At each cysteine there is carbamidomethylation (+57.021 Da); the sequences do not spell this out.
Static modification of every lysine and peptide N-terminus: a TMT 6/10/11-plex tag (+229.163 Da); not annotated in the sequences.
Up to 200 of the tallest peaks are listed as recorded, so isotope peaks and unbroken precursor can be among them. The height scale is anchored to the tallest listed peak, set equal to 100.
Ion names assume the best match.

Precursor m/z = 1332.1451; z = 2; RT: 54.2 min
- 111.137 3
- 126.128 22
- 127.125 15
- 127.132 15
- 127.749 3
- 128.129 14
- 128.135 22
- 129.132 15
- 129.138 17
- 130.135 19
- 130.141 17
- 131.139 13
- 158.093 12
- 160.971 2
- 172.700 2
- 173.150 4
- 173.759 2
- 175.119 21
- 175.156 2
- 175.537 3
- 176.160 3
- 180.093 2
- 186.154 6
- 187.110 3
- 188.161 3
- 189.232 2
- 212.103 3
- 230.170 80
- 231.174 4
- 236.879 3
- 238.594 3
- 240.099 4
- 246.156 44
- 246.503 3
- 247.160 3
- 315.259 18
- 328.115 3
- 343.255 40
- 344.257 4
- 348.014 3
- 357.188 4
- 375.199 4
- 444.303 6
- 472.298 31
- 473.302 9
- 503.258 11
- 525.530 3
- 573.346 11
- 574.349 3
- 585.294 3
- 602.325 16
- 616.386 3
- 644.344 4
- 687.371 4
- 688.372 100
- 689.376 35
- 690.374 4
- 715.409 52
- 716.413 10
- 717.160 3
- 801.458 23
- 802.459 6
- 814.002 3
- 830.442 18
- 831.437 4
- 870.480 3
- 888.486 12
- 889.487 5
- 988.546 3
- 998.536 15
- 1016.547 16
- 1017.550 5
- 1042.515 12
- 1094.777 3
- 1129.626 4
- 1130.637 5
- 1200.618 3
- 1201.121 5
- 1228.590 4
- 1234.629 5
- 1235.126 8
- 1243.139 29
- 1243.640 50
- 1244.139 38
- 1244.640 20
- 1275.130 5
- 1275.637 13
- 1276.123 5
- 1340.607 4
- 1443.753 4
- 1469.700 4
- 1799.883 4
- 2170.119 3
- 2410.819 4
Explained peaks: 343.26 b1; 472.30 b2; 573.35 b3; 688.37 b4; 801.46 b5; 888.49 b6; 1016.55 b7; 1129.63 b8; 1443.75 b11; 870.48 b6-H2O; 998.54 b7-H2O; 315.26 a1; 444.30 a2; 988.55 a7; 357.19 internal EAR; 230.17 tag ion; 126.13 tag reporter; 127.13 tag reporter; 127.13 tag reporter; 128.13 tag reporter; 128.14 tag reporter; 129.13 tag reporter; 129.14 tag reporter; 130.14 tag reporter; 130.14 tag reporter; 131.14 tag reporter; 231.17 tag ion isotope; 344.26 b1 isotope; 473.30 b2 isotope; 574.35 b3 isotope; 689.38 b4 isotope; 690.37 b4 2nd isotope; 802.46 b5 isotope; 889.49 b6 isotope; 1017.55 b7 isotope; 1130.64 b8 isotope
Possible peptides:
  LETDISQIQGEM(+15.99)EDIVQEARN: 70%
Precursor neutral mass: 2662.276 Da

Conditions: The sample material stems from Mus musculus. Conditions of this sample: strain: C57BL/6 background; material: tibialis anterior muscle; health: mixed: healthy and Duchenne muscular dystrophy models; time: 80 weeks of age; multiplexed genotypes: wild type, mdx, mdx52 (3 mice each); fraction: IEF fraction 01. The proteins had been digested by trypsin. Mass spectrometer Q Exactive, fragmentation HCD.